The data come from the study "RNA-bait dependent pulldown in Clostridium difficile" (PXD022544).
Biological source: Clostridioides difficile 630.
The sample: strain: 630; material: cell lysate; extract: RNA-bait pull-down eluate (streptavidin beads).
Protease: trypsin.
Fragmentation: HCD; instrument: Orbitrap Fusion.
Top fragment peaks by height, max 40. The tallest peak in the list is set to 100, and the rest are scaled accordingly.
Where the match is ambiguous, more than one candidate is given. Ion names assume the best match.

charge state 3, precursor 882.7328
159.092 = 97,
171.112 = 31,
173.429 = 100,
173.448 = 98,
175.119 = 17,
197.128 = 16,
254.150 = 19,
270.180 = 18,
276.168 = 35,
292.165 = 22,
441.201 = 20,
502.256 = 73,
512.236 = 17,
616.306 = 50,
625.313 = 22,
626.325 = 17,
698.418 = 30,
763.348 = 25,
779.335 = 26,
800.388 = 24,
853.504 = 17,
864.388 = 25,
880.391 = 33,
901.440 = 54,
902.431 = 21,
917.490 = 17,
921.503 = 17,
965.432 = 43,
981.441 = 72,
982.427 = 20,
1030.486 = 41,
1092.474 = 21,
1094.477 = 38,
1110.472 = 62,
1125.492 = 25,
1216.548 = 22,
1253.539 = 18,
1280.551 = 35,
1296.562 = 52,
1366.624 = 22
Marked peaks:
159.092  immonium W
175.119  y1
276.168  y2
292.165  b2
502.256  y4
616.306  y5
763.348  y6
800.388  y7-CH4SO
864.388  y7
901.440  y8-CH4SO
965.432  y8
1030.486  y9-CH4SO
1094.477  y9
1125.492  b10
1253.539  b11
1280.551  y10
1366.624  b12
ID: YKGLGEM(+31.99)NAEQLWETTM(+15.99)NPETR, 0.85
PTMs: dioxidation on M7 and oxidation on M17 | Chemical formula: C111H172N30O41S2 | Calculated mass: 2645.1738 Da | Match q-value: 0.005 | Measured neutral mass: 2645.177 Da